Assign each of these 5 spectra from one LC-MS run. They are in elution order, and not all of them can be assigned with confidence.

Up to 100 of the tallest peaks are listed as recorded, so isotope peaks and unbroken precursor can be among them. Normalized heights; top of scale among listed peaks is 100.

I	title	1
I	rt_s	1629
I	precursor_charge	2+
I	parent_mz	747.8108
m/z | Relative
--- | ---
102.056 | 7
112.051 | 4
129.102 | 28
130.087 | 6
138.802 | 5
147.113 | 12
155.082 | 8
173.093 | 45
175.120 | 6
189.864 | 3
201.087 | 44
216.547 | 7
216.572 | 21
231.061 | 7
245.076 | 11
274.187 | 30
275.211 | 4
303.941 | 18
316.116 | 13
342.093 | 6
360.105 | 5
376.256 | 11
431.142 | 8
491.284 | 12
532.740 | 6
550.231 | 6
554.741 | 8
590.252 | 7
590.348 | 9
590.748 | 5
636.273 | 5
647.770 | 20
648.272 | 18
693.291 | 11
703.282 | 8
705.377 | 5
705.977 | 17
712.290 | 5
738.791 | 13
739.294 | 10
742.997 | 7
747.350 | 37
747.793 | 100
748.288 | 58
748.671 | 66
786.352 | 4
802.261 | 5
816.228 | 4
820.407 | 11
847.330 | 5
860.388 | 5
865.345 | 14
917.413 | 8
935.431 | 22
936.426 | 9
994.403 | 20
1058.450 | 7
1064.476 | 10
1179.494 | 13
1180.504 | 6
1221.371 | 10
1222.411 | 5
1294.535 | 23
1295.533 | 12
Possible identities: unassigned

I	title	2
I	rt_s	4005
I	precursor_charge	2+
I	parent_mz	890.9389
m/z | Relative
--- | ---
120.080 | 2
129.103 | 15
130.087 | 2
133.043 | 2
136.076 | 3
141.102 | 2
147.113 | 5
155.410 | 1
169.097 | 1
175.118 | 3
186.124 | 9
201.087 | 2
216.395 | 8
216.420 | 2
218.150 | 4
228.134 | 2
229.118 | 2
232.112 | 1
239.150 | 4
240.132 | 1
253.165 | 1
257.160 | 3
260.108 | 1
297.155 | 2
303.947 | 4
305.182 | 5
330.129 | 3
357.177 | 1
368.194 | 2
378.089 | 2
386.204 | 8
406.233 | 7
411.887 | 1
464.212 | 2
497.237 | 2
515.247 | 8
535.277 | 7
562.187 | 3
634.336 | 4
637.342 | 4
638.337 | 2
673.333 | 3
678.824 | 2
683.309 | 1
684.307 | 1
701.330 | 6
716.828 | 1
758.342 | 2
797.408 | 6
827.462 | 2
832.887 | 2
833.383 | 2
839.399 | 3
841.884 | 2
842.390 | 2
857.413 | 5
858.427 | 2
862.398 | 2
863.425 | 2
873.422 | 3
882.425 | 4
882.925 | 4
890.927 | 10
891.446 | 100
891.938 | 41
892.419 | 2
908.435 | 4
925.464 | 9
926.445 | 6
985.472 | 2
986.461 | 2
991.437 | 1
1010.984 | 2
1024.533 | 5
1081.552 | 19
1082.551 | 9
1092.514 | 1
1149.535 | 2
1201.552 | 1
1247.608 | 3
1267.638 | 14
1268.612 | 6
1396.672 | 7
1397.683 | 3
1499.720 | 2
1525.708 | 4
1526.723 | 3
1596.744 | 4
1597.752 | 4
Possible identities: unidentified

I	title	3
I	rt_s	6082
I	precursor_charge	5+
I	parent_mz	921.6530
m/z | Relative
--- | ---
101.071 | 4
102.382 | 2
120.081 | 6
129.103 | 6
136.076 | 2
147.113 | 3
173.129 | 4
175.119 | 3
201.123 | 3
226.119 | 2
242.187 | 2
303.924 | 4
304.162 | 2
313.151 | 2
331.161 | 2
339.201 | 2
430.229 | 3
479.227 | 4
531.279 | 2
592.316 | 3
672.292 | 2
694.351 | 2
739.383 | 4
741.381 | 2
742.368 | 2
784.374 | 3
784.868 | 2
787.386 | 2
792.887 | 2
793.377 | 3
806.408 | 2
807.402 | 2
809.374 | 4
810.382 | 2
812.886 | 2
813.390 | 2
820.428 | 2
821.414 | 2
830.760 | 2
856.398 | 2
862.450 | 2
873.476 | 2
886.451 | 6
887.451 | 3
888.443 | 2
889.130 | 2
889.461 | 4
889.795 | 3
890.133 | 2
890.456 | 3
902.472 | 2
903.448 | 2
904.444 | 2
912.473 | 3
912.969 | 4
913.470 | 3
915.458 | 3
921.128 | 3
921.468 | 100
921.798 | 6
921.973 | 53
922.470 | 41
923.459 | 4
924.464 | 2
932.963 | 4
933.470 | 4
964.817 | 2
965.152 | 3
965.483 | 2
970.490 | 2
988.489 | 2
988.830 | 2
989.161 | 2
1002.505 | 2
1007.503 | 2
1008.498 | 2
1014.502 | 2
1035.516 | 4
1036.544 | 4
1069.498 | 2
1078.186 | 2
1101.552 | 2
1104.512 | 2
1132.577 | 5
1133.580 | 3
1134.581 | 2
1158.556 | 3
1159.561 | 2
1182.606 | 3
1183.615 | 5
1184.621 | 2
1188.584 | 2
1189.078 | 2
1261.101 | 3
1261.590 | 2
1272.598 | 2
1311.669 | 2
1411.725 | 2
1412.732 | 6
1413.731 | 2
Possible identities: unknown

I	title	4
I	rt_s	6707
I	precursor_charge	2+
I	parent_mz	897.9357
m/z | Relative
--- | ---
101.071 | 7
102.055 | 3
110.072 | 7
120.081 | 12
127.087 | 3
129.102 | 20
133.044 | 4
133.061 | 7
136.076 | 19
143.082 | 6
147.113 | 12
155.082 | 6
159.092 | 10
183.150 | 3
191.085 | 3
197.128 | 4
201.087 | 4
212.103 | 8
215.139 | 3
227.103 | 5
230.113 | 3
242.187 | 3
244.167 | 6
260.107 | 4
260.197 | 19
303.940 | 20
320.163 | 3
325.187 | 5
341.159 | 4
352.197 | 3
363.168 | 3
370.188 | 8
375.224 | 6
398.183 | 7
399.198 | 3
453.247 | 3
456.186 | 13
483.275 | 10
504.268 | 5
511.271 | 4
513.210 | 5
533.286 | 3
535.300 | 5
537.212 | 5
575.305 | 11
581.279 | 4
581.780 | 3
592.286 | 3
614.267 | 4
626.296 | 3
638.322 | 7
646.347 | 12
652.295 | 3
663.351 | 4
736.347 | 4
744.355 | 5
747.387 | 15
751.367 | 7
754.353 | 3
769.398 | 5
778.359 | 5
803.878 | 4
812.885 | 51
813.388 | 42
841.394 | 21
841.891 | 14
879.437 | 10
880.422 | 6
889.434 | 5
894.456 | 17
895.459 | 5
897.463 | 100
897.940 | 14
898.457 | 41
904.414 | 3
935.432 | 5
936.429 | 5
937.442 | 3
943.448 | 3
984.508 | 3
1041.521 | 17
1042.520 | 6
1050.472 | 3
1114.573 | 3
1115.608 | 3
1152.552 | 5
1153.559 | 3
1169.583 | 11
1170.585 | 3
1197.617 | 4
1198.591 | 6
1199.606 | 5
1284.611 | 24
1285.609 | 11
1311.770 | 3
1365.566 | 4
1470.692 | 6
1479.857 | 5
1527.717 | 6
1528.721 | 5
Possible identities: unassigned

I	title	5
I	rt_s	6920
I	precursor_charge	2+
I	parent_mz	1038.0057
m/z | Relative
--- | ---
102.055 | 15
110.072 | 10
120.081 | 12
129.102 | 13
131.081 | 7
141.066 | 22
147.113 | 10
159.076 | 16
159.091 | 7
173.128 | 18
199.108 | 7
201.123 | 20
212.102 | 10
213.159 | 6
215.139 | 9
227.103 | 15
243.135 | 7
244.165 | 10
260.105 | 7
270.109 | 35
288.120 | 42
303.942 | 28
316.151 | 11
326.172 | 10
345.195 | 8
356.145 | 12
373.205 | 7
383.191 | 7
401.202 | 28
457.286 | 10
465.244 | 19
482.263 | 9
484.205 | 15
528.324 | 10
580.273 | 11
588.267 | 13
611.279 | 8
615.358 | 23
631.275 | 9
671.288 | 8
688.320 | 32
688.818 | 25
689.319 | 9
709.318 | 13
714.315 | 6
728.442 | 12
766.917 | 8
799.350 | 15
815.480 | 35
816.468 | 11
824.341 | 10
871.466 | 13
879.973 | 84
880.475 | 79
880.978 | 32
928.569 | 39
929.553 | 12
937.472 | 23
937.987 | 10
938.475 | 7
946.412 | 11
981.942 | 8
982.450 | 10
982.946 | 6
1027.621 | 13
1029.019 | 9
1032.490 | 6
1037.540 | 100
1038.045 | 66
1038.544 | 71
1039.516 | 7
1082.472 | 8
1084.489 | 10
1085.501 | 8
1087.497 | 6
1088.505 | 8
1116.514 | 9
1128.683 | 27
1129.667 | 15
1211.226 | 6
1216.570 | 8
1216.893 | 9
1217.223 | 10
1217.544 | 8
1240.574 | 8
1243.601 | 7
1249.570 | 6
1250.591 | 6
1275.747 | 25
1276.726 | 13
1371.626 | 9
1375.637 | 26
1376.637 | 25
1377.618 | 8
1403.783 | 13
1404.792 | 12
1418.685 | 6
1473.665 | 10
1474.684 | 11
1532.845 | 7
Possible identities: unidentified

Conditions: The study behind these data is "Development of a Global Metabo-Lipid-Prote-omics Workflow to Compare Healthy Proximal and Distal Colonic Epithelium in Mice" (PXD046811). Origin (species): Mus musculus. The sample: genotype: wild type; health: healthy. Protease for the digest: trypsin. Recorded with HCD fragmentation (instrument: Q Exactive HF-X).